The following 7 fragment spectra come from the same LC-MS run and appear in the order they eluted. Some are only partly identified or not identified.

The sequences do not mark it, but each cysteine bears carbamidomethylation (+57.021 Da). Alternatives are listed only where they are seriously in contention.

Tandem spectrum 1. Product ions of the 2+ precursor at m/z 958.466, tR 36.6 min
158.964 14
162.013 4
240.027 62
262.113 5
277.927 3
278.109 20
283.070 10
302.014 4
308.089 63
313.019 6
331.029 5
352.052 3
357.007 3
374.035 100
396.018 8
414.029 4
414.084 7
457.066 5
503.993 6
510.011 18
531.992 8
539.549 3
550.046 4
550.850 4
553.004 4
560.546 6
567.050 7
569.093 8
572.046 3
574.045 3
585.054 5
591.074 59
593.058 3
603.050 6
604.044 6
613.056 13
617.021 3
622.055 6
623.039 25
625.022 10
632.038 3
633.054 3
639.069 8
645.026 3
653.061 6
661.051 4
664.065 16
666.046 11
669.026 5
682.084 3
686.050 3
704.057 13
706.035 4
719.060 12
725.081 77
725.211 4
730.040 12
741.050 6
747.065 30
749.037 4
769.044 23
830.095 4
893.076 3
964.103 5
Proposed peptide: none found

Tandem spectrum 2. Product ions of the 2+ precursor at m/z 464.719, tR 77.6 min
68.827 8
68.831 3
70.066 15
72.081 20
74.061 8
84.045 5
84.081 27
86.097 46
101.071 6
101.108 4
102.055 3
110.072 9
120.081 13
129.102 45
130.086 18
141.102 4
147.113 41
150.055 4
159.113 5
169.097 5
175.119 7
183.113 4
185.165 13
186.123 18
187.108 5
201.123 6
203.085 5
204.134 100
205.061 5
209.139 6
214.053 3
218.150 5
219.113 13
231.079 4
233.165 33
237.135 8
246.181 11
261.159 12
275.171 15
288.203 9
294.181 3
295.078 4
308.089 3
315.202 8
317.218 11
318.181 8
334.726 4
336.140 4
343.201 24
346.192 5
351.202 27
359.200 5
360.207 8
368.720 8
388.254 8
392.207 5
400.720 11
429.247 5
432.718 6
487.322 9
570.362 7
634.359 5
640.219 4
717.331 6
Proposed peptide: M(diox)MM(ox)VLGAK (confidence 0.55); alternatively MM(diox)M(ox)VLGAK (confidence 0.35)
Peaks accounted for, assuming the first:
68.827 8 ?
68.831 3 ?
70.066 15 ?
72.081 20 V immonium
74.061 8 ?
84.045 5 ?
84.081 27 K-NH3 immonium
86.097 46 L/I immonium
101.071 6 ?
101.108 4 K immonium
102.055 3 ?
110.072 9 ?
120.081 13 ?
129.102 45 y1-H2O
130.086 18 y1-NH3
141.102 4 ?
147.113 41 y1
150.055 4 ?
159.113 5 ?
169.097 5 ?
175.119 7 ?
183.113 4 ?
185.165 13 ?
186.123 18 ?
187.108 5 ?
201.123 6 y2-NH3
203.085 5 ?
204.134 100 ?
205.061 5 ?
209.139 6 ?
214.053 3 ?
218.150 5 y2
219.113 13 ?
231.079 4 ?
233.165 33 ?
237.135 8 ?
246.181 11 ?
261.159 12 ?
275.171 15 y3
288.203 9 ?
294.181 3 ?
295.078 4 b2
308.089 3 ?
315.202 8 ?
317.218 11 ?
318.181 8 ?
334.726 4 ?
336.140 4 ?
343.201 24 ?
346.192 5 ?
351.202 27 ?
359.200 5 ?
360.207 8 ?
368.720 8 ?
388.254 8 y4
392.207 5 ?
400.720 11 ?
429.247 5 ?
432.718 6 precursor-CH4SO²⁺
487.322 9 y5
570.362 7 y6-CH4SO
634.359 5 y6
640.219 4 ?
717.331 6 ?

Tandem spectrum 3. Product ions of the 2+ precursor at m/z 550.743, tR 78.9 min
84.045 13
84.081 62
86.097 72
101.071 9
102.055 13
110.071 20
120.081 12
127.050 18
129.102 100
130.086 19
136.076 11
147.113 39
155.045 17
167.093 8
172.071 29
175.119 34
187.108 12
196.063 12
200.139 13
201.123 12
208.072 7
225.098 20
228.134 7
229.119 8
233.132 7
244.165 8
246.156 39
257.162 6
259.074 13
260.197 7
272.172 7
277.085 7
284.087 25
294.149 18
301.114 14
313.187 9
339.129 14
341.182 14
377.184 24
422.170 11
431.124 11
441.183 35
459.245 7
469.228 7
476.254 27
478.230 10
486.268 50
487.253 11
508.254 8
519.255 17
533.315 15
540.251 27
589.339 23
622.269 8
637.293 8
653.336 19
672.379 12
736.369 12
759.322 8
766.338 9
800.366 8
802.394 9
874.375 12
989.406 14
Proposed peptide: GNEM(ox)IVMM(diox)K (confidence 0.50); alternatively GNEM(ox)IVM(diox)MK (confidence 0.40)
Peaks accounted for, assuming the first:
84.045 13 E-H2O immonium
84.081 62 K-NH3 immonium
86.097 72 L/I immonium
101.071 9 ?
102.055 13 E immonium
110.071 20 ?
120.081 12 ?
127.050 18 ?
129.102 100 y1-H2O
130.086 19 y1-NH3
136.076 11 ?
147.113 39 y1
155.045 17 b2-NH3
167.093 8 ?
172.071 29 b2
175.119 34 ?
187.108 12 ?
196.063 12 ?
200.139 13 ?
201.123 12 ?
208.072 7 ?
225.098 20 ?
228.134 7 ?
229.119 8 ?
233.132 7 ?
244.165 8 ?
246.156 39 ?
257.162 6 ?
259.074 13 ?
260.197 7 ?
272.172 7 ?
277.085 7 ?
284.087 25 b3-NH3
294.149 18 ?
301.114 14 b3
313.187 9 ?
339.129 14 ?
341.182 14 ?
377.184 24 ?
422.170 11 ?
431.124 11 b4-NH3
441.183 35 y3
459.245 7 ?
469.228 7 ?
476.254 27 ?
478.230 10 ?
486.268 50 ?
487.253 11 ?
508.254 8 ?
519.255 17 ?
533.315 15 ?
540.251 27 y4
589.339 23 ?
622.269 8 ?
637.293 8 ?
653.336 19 y5
672.379 12 ?
736.369 12 y6-CH4SO
759.322 8 ?
766.338 9 ?
800.366 8 y6
802.394 9 ?
874.375 12 ?
989.406 14 ?

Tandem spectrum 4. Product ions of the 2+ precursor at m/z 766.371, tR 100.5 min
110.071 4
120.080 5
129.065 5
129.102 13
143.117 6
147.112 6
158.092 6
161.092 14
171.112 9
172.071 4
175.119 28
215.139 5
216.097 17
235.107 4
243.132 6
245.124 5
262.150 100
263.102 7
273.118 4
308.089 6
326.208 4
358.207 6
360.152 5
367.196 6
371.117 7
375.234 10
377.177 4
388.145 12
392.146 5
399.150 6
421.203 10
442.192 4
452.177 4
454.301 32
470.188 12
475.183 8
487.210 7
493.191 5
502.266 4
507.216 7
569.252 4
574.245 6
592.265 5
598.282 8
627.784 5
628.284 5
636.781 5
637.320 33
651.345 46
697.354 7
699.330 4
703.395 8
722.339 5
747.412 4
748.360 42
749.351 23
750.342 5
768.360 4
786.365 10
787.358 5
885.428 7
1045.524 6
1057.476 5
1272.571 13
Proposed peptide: TNGDVSTKPDGEAVAA (confidence 0.70)
Peaks accounted for:
110.071 4 ?
120.080 5 ?
129.065 5 ?
129.102 13 ?
143.117 6 ?
147.112 6 ?
158.092 6 ?
161.092 14 y2
171.112 9 ?
172.071 4 ?
175.119 28 ?
215.139 5 ?
216.097 17 b2
235.107 4 ?
243.132 6 ?
245.124 5 a3
262.150 100 ?
263.102 7 ?
273.118 4 b3
308.089 6 ?
326.208 4 ?
358.207 6 ?
360.152 5 a4
367.196 6 ?
371.117 7 b4-NH3
375.234 10 ?
377.177 4 ?
388.145 12 b4
392.146 5 ?
399.150 6 ?
421.203 10 ?
442.192 4 ?
452.177 4 ?
454.301 32 ?
470.188 12 b5-NH3
475.183 8 ?
487.210 7 b5
493.191 5 ?
502.266 4 ?
507.216 7 ?
569.252 4 ?
574.245 6 b6
592.265 5 b12-H2O²⁺
598.282 8 ?
627.784 5 b13-H2O²⁺
628.284 5 b13-NH3²⁺
636.781 5 b13²⁺
637.320 33 ?
651.345 46 ?
697.354 7 ?
699.330 4 ?
703.395 8 ?
722.339 5 ?
747.412 4 ?
748.360 42 ?
749.351 23 ?
750.342 5 ?
768.360 4 ?
786.365 10 b8-NH3
787.358 5 ?
885.428 7 ?
1045.524 6 y11
1057.476 5 ?
1272.571 13 b13

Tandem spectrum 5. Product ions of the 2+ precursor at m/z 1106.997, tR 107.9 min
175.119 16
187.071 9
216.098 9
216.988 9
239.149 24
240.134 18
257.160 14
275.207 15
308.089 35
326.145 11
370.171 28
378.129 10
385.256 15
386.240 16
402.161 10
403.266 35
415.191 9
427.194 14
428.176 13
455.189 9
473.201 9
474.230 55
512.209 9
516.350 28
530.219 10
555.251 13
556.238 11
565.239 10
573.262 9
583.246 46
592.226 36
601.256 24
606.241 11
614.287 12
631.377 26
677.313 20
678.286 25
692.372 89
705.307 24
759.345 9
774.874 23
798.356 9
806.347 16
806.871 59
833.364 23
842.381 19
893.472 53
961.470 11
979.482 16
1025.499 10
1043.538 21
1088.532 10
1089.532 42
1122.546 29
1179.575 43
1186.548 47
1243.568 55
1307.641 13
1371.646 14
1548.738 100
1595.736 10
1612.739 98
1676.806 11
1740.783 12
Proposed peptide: GESGAAGAP(ox)GAQGPP(ox)GLQGM(ox)P(ox)GER (confidence 0.70)
Peaks accounted for:
175.119 16 y1
187.071 9 b2
216.098 9 internal SGA
216.988 9 ?
239.149 24 ?
240.134 18 ?
257.160 14 ?
275.207 15 ?
308.089 35 ?
326.145 11 ?
370.171 28 internal P(ox)GAQ
378.129 10 ?
385.256 15 ?
386.240 16 ?
402.161 10 b5
403.266 35 ?
415.191 9 ?
427.194 14 internal P(ox)GAQG
428.176 13 ?
455.189 9 b6-H2O
473.201 9 b6
474.230 55 y4
512.209 9 b7-H2O
516.350 28 ?
530.219 10 b7
555.251 13 ?
556.238 11 ?
565.239 10 ?
573.262 9 a8
583.246 46 b8-H2O
592.226 36 ?
601.256 24 b8
606.241 11 ?
614.287 12 y6-CH4SO
631.377 26 ?
677.313 20 y13-H2O²⁺
678.286 25 y6
692.372 89 ?
705.307 24 ?
759.345 9 ?
774.874 23 y16-CH4SO²⁺
798.356 9 y16-NH3²⁺
806.347 16 y7
806.871 59 y16²⁺
833.364 23 ?
842.381 19 y17²⁺
893.472 53 ?
961.470 11 ?
979.482 16 ?
1025.499 10 y10-CH4SO
1043.538 21 ?
1088.532 10 ?
1089.532 42 ?
1122.546 29 y11-CH4SO
1179.575 43 y12-CH4SO
1186.548 47 y11
1243.568 55 y12
1307.641 13 ?
1371.646 14 ?
1548.738 100 y16-CH4SO
1595.736 10 ?
1612.739 98 y16
1676.806 11 y18-CH4SO
1740.783 12 y18

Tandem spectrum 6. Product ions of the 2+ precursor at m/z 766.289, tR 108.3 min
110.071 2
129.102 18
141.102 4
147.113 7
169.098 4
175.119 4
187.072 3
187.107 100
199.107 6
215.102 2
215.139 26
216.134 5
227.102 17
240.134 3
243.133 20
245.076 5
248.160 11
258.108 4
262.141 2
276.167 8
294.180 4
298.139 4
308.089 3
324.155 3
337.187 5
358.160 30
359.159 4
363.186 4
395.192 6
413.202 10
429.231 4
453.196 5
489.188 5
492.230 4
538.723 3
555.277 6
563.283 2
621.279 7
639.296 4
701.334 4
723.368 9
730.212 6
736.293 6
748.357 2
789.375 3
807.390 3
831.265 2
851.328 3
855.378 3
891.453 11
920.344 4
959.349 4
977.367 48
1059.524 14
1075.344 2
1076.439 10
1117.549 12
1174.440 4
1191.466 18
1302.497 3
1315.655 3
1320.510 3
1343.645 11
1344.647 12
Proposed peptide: IEDVGS(ph)DDEEDTK (confidence 0.99)
Formula: C57H91N14O33P
Explained intensity: 40%
Bonds covered: 9 of 12
Order not shown by the fragments: I1-E2, G5-S6, D8-E9
Peaks accounted for:
110.071 2 ?
129.102 18 y1-H2O
141.102 4 ?
147.113 7 y1
169.098 4 ?
175.119 4 ?
187.072 3 ?
187.107 100 ?
199.107 6 ?
215.102 2 ?
215.139 26 a2
216.134 5 ?
227.102 17 ?
240.134 3 ?
243.133 20 b2
245.076 5 ?
248.160 11 y2
258.108 4 ?
262.141 2 ?
276.167 8 ?
294.180 4 ?
298.139 4 ?
308.089 3 ?
324.155 3 ?
337.187 5 ?
358.160 30 b3
359.159 4 ?
363.186 4 y3
395.192 6 ?
413.202 10 ?
429.231 4 ?
453.196 5 ?
489.188 5 y9-H3PO4²⁺
492.230 4 y4
538.723 3 y10-H3PO4²⁺
555.277 6 ?
563.283 2 ?
621.279 7 ?
639.296 4 ?
701.334 4 ?
723.368 9 ?
730.212 6 ?
736.293 6 y6
748.357 2 ?
789.375 3 ?
807.390 3 ?
831.265 2 ?
851.328 3 y7
855.378 3 ?
891.453 11 ?
920.344 4 y8-H3PO4
959.349 4 ?
977.367 48 y9-H3PO4
1059.524 14 ?
1075.344 2 y9
1076.439 10 y10-H3PO4
1117.549 12 ?
1174.440 4 ?
1191.466 18 y11-H3PO4
1302.497 3 ?
1315.655 3 ?
1320.510 3 y12-H3PO4
1343.645 11 ?
1344.647 12 ?

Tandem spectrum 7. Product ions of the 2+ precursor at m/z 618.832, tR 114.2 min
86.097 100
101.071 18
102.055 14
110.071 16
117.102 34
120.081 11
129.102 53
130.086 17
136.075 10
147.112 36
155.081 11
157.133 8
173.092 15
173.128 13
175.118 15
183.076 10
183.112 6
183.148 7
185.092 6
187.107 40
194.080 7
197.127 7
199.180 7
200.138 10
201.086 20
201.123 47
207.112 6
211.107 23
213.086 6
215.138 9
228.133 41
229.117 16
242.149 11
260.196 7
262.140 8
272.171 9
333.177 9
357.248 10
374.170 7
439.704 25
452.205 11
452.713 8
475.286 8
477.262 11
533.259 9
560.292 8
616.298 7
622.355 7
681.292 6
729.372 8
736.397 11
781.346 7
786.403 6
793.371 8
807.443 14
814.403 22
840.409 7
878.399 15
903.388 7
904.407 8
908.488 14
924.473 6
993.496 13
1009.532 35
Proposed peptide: VQTTANFNTIK (confidence 0.99)
Formula: C54H89N15O18
Explained intensity: 42%
Bonds covered: 8 of 10
Order not shown by the fragments: V1-Q2, N8-T9
Peaks accounted for:
86.097 100 L/I immonium
101.071 18 Q immonium
102.055 14 ?
110.071 16 ?
117.102 34 ?
120.081 11 F immonium
129.102 53 y1-H2O
130.086 17 y1-NH3
136.075 10 ?
147.112 36 y1
155.081 11 ?
157.133 8 ?
173.092 15 ?
173.128 13 ?
175.118 15 ?
183.076 10 ?
183.112 6 ?
183.148 7 ?
185.092 6 ?
187.107 40 ?
194.080 7 ?
197.127 7 ?
199.180 7 ?
200.138 10 a2
201.086 20 ?
201.123 47 ?
207.112 6 ?
211.107 23 b2-NH3
213.086 6 ?
215.138 9 ?
228.133 41 b2
229.117 16 ?
242.149 11 ?
260.196 7 y2
262.140 8 ?
272.171 9 ?
333.177 9 ?
357.248 10 ?
374.170 7 ?
439.704 25 ?
452.205 11 ?
452.713 8 ?
475.286 8 y4
477.262 11 ?
533.259 9 ?
560.292 8 y10-H2O²⁺
616.298 7 ?
622.355 7 y5
681.292 6 ?
729.372 8 ?
736.397 11 y6
781.346 7 ?
786.403 6 ?
793.371 8 ?
807.443 14 y7
814.403 22 ?
840.409 7 ?
878.399 15 ?
903.388 7 ?
904.407 8 ?
908.488 14 y8
924.473 6 ?
993.496 13 ?
1009.532 35 y9

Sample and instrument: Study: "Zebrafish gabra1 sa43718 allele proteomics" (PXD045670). Derived from Danio rerio. TCA precipitation, PreOmics iST tryptic digestion, C18 nanoLC (180 min gradient), Q Exactive Plus DDA top10 positive mode, label-free spectral counts. The sample: material: whole brain homogenate. Proteolytic enzyme: trypsin.